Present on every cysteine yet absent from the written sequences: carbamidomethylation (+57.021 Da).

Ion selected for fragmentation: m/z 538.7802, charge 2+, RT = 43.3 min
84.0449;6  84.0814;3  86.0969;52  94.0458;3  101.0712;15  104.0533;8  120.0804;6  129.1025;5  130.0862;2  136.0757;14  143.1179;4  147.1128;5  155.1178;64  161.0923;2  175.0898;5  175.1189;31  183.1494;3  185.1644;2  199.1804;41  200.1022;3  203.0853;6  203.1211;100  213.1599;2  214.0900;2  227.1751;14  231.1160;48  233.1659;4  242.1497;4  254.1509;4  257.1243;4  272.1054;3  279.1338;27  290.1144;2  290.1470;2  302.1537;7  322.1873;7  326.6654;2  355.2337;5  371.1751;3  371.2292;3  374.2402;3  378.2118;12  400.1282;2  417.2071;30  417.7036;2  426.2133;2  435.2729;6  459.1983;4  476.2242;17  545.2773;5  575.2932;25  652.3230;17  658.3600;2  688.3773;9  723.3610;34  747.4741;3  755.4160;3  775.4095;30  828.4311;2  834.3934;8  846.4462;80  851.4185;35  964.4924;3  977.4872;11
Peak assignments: y1 +R = 175.1189; y2 +D = 290.1470; y3 +W = 476.2242; y4 +V = 575.2932; y5 +L = 688.3773; y6 +S = 775.4095; y7 +A = 846.4462; y8 +M = 977.4872; b2 +VM = 231.1160; b3 +A = 302.1537; y3-NH3 = 459.1983; y7-H2O = 828.4311; b4-H2O = 371.1751; a2 = 203.1211; internal MA-CO = 175.0898; internal LV-CO = 185.1644; internal MA = 203.0853; internal LV = 213.1599; internal MAS-H2O = 272.1054; internal MAS = 290.1144; internal ASLV = 371.2292; imm L/I = 86.0969; imm M = 104.0533
Possible peptides: {"VMASLVWDR": "secure"}
Modified residues: none; Monoisotopic mass: 1075.5485 Da; Protein match: Citrate synthase (PSYICH_LOCUS8557, A0A9P0CYN4); Position in protein: 435-443; Protein's organism: Psylliodes chrysocephalus; Cleavage: one end was not made by the enzyme

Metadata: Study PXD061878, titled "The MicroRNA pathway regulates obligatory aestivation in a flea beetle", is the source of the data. The sample was taken from Psylliodes chrysocephalus. The sample: material: whole body, adult females (pool of 4). Digestion of the proteins employed trypsin. The measurements used Q Exactive as the mass spectrometer and HCD for fragmentation.